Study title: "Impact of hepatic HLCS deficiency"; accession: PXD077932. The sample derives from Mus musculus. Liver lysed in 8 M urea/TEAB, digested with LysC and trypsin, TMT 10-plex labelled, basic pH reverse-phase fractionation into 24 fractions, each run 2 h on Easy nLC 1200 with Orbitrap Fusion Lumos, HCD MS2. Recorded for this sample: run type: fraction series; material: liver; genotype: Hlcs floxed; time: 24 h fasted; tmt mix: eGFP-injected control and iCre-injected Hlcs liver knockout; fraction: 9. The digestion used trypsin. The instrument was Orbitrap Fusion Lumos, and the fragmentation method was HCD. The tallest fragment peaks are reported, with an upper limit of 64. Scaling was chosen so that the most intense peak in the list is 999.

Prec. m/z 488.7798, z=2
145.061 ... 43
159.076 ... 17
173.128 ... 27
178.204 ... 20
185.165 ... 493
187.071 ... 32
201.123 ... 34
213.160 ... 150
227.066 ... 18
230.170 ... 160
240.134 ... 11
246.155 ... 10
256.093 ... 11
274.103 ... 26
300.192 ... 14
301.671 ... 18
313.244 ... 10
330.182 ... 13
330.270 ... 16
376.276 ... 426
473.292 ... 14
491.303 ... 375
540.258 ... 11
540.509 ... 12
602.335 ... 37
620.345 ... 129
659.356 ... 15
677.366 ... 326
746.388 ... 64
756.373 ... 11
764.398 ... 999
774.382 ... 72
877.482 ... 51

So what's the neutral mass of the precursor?
Multiplying (m/z − 1.00728) by 2 gives a neutral mass of 975.545 Da.

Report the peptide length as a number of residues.
A total of 7 residues.

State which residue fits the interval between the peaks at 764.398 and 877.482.
Delta = 113.084; match: leucine or isoleucine (L/I) (residue mass 113.084).

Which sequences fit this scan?
VLSGEDK[TMT6plex] (very high)

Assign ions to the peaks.
SG internal at 145.061, GE-CO internal at 159.076, LS-CO internal at 173.128, a2 at 185.165, GE internal at 187.071, LS internal at 201.123, b2 at 213.160, whole tag at 230.170, SGE-H2O internal at 256.093, SGE internal at 274.103, b3 at 300.192, y4-H2O^2+ at 330.182, y1 at 376.276, y2-H2O at 473.292, y2 at 491.303, y3-H2O at 602.335, y3 at 620.345, y4-H2O at 659.356, y4 at 677.366, y5-H2O at 746.388, y5 at 764.398, y6 at 877.482